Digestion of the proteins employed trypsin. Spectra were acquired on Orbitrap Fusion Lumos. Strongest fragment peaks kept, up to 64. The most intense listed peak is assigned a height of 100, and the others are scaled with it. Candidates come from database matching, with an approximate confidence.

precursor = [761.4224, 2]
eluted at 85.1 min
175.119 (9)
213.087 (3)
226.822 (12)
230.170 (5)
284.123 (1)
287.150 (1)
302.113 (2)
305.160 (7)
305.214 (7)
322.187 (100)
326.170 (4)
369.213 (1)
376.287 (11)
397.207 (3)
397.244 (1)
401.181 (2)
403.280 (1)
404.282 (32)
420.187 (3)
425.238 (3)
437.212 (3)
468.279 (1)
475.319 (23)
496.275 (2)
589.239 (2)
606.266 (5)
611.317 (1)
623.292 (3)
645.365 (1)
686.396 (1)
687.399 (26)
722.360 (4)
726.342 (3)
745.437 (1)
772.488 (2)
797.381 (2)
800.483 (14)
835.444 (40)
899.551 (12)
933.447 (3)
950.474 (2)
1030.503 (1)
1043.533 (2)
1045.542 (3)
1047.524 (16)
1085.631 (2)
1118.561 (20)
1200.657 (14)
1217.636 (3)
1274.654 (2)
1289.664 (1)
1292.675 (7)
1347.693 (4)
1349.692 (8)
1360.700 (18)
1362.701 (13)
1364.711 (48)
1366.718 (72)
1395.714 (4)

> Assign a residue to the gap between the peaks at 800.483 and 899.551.
The spacing comes out at 99.068. That corresponds to valine (V), residue mass 99.068.

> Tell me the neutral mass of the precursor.
It is 1520.830 Da, since (m/z − 1.00728) × 2 gives that value.

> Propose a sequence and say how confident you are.
[TMTpro]-VAPDIVWDFR
Confidence in the match: 0.99

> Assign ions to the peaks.
175.119 -> y1+, 322.187 -> y2+, 437.212 -> y3+, 623.292 -> y4+, 722.360 -> y5+, 835.444 -> y6+, 950.474 -> y7+, 1047.524 -> y8+, 1118.561 -> y9+, 404.282 -> b1+, 475.319 -> b2+, 687.399 -> b4+, 800.483 -> b5+, 899.551 -> b6+, 1085.631 -> b7+, 1200.657 -> b8+, 305.160 -> y2-NH3+, 420.187 -> y3-NH3+, 606.266 -> y4-NH3+, 933.447 -> y7-NH3+, 1030.503 -> y8-NH3+, 376.287 -> a1+, 772.488 -> a5+, 213.087 -> internal-PD, 284.123 -> internal-APD, 302.113 -> internal-WD, 326.170 -> internal-PDI, 397.207 -> internal-APDI, 401.181 -> internal-VWD, 425.238 -> internal-PDIV, 611.317 -> internal-PDIVW, 726.342 -> internal-PDIVWD, 305.214 -> tag ion